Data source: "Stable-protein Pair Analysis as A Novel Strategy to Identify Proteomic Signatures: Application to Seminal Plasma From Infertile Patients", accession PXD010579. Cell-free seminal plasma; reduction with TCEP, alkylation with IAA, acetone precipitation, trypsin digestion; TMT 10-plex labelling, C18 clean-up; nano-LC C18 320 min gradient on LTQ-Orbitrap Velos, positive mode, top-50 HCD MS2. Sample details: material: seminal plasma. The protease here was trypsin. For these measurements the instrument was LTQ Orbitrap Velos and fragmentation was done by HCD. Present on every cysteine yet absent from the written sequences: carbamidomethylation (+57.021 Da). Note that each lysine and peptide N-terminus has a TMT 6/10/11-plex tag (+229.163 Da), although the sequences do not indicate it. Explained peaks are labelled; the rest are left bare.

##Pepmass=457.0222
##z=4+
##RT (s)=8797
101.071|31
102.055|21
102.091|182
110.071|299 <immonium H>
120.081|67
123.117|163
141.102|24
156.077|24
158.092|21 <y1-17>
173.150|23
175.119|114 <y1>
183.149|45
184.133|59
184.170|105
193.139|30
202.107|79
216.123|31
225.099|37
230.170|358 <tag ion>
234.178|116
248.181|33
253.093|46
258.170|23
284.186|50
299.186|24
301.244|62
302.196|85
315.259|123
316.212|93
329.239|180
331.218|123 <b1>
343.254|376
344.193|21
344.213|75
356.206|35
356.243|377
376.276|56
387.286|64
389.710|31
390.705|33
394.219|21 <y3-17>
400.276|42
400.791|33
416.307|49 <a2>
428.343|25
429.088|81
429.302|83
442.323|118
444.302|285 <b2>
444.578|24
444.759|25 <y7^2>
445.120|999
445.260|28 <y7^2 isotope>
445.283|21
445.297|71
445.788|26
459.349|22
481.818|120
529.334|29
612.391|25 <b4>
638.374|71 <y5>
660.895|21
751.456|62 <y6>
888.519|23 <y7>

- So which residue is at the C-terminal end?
  Arginine [R].

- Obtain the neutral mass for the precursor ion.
  With 1.00728 as the proton mass, (m/z − 1.00728) × 4 = 1824.060 Da.

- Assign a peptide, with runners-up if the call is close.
  1. TLPAPLDHINLHVR (99%)

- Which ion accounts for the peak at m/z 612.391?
  m/z 612.391 is labelled b4, which refers to the first 4 residues (TLPA), charge 1+.